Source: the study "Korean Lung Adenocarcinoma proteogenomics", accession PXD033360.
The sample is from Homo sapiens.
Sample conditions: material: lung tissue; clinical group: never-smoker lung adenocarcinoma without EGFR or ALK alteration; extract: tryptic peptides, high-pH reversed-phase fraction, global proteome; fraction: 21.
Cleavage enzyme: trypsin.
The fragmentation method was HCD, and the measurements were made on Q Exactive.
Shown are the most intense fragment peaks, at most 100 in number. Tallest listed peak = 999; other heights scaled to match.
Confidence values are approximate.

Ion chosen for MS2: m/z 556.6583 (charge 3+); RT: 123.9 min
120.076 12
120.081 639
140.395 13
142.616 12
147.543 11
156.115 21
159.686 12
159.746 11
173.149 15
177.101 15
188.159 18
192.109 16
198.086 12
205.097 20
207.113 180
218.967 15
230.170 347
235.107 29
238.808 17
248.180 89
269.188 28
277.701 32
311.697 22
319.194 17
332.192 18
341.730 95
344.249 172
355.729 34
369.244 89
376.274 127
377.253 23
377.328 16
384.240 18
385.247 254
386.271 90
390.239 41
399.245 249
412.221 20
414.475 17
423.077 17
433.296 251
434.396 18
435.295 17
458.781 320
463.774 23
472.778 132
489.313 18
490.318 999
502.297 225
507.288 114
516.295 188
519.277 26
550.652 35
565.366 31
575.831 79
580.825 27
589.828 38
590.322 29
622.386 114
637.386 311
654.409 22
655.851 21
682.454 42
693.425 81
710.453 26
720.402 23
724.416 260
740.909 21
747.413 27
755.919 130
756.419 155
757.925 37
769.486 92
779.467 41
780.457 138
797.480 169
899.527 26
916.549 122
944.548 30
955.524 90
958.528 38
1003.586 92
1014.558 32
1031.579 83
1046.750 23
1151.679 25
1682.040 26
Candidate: (tmt)-RPVGASFSFGGK(tmt) 0.99
Cleavages seen: 8 of 11
Source protein: Protein transport protein Sec31A (SEC31A, O94979)
Position in protein: 392-403
Taxon: Homo sapiens
Measured neutral mass: 1666.953 Da
Residues the ladder does not order: P2-A5
Fragment assignments: y_3 490.318, F immonium 120.081, whole tag 230.170, y_4 637.386, y_5 724.416, y_2 433.296, b_6^2+ 399.245, b_8^2+ 516.295, internal SF-CO 207.113, b_6 797.480, b_6-NH3 780.457, b_7^2+ 472.778, y_1 376.274, a_7 916.549, b_4-NH3 622.386, b_8-H2O^2+ 507.288, a_6 769.486, a_8 1003.586, b_1 386.271, b_8 1031.579, b_5-NH3 693.425, a_5 682.454, b_6-H2O^2+ 390.239, b_6-H2O 779.467, y_7 958.528, b_9^2+ 589.828, p-H2O^3+ 550.652, b_5^2+ 355.729, b_8-NH3 1014.558, b_3-NH3 565.366, b_7 944.548, internal SF 235.107, b_9-H2O^2+ 580.825, b_5 710.453, b_7-H2O^2+ 463.774, b_4-NH3^2+ 311.697, internal FG 205.097, internal PVGAS 412.221, y_4^2+ 319.194, internal FG-CO 177.101